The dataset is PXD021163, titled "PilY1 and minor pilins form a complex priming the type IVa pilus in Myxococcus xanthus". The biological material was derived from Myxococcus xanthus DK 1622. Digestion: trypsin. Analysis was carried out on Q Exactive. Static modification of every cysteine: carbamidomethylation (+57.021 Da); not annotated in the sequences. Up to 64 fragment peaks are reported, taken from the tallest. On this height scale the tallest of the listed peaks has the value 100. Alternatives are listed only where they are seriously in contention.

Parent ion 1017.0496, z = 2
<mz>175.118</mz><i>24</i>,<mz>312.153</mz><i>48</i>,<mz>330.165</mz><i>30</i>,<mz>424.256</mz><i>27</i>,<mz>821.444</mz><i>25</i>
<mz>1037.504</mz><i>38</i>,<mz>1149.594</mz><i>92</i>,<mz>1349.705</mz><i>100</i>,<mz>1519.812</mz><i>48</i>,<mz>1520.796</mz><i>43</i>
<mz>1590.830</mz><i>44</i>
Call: LESIAGLTVLTDVEVNGFR (90%)
PTMs: none
Molecular formula: C90H149N23O30
Calculated monoisotopic mass: 2032.0841 Da
Precursor mass error: +0.3 ppm
Share of listed intensity explained: 74%
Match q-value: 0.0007
Protein match: Lipoprotein (MXAN_6709, Q1CXP7)
Protein positions: 59-77
Measured neutral mass: 2032.085 Da
Fragment matches: y1 (175.118), b3-18 (312.153), b3 (330.165), y10 (1149.594), y12 (1349.705), y14 (1519.812), y15 (1590.830)